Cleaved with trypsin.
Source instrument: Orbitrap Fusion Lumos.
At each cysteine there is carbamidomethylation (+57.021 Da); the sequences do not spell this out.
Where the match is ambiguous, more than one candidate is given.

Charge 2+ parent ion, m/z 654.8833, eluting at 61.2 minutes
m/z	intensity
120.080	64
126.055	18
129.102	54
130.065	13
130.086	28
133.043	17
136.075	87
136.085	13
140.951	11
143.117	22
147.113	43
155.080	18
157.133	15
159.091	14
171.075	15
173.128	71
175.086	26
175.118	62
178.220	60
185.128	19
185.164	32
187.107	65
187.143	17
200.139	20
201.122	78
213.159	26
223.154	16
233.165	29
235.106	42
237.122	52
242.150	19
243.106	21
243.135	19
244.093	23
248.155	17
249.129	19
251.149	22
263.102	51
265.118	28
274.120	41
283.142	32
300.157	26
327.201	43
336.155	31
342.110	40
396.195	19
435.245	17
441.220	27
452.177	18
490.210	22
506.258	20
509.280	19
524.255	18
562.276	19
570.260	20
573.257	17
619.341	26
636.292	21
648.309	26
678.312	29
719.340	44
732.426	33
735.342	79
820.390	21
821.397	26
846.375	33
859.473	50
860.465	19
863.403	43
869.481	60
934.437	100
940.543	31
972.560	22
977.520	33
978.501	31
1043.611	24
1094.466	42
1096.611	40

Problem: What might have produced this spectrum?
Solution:
1) VLNLHLLNSGTK | confident

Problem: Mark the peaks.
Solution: 129.102 = y1-H2O; 130.086 = y1-NH3; 147.113 = y1; 185.164 = a2; 213.159 = b2; 327.201 = b3; 435.245 = y8++; 506.258 = y5; 619.341 = y6; 732.426 = y7; 869.481 = y8; 1096.611 = y10

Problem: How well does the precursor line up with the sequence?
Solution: By calculation the m/z is 654.8853, which means an error of -3.1 ppm.